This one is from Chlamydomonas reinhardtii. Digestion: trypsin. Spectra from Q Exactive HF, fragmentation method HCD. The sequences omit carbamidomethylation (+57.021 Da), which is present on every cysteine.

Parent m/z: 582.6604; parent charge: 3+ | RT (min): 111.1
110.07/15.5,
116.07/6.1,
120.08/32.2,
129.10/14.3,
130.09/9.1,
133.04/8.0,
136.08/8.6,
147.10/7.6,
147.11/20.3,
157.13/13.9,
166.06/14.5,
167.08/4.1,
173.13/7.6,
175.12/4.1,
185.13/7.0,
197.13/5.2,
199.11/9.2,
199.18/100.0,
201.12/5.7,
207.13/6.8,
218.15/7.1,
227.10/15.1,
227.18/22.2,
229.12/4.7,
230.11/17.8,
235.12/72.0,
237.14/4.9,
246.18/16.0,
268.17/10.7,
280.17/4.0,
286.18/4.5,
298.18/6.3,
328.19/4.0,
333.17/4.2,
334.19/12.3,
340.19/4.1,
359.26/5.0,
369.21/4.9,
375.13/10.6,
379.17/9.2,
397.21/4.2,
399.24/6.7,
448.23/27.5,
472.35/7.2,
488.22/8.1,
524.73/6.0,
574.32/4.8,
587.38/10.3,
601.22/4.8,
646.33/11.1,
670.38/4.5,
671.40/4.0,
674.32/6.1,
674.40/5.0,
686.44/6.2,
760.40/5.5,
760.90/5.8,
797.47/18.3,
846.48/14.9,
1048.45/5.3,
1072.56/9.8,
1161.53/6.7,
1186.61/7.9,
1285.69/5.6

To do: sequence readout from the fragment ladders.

The neutral mass calculated from the precursor m/z 582.6604 and charge 3+ is 1744.959 Da.

From a start of water plus a proton (19.018), the y ions read from the C-terminal end:
y1 147.11: +128.09 = K
y2 246.18: +99.07 = V
y3 359.26: +113.08 = L/I
y4 472.35: +113.09 = L/I
y5 587.38: +115.03 = D
y6 686.44: +99.06 = V
y7 846.48: +160.04 = C(+57.02)
y9 1072.56: +226.08 = a gap, perhaps E + P
y10 1186.61: +114.05 = N
y11 1285.69: +99.08 = V
Final y -> MH+: 460.28 = a gap (residues unknown)

b series (read from the N-terminus; start 1.007, a proton):
b2 227.18: +226.17 = maybe L/I + L/I
b(n) 674.40: +447.22 = a gap (residues unknown)

The complement of y 1285.69 lies 234.10 from b 227.18: a gap, perhaps A + Y, or F + S, or H + P

Reading, N- to C-terminus: [226.17 Da][234.10 Da]VN[226.08 Da]CVDLLVK (unresolved stretches are given as masses). Each L may be isoleucine.

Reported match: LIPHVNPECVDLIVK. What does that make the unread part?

Gap 226.17 -> LI (226.168)
Gap 234.10 -> PH (234.112)
Gap 226.08 -> PE (226.095)
The peptide's calculated mass is 1744.955 Da.

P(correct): 99%
Assigned peaks:
ion	m/z
Imm-H	110.07
y(1)-H2O	129.10
y(1)-NH3	130.09
Imm-C(cam)	133.04
y(1)	147.11
a(2)	199.18
b(2)	227.18
y(2)	246.18
internal-VDL	328.19
internal-PHV	334.19
y(3)	359.26
internal-CVD	375.13
internal-PHVN	448.23
y(4)	472.35
internal-CVDL	488.22
y(5)	587.38
internal-PHVNPE	674.32
b(6)	674.40
y(6)	686.44
y(13)++	760.40
y(13)++ 13C	760.90
y(7)	846.48
y(9)	1072.56
y(10)	1186.61
y(11)	1285.69